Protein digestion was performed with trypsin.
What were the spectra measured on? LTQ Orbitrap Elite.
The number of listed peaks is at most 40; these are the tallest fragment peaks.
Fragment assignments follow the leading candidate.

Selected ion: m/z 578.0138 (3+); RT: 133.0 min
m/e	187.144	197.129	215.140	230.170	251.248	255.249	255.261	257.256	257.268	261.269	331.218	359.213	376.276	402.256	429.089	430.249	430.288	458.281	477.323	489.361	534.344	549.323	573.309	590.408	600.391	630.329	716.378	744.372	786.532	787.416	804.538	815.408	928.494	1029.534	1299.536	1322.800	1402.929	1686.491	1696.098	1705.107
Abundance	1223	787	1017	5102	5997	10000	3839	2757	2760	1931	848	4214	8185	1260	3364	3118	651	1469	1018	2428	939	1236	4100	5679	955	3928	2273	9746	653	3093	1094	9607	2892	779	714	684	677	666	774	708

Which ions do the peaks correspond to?
187.144 = LT-CO internal; 197.129 = LT-H2O internal; 215.140 = LT internal; 230.170 = tag ion; 331.218 = a1; 359.213 = b1; 376.276 = y1; 430.288 = a2; 458.281 = b2; 489.361 = y2; 573.309 = b3; 590.408 = y3; 630.329 = b4; 716.378 = a5; 744.372 = b5; 786.532 = y5-H2O; 787.416 = a6; 804.538 = y5; 815.408 = b6; 928.494 = b7; 1029.534 = b8

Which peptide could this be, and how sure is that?
(tmt)-EVN(deam)GNALTLTLK(tmt)
Probability correct: 0.99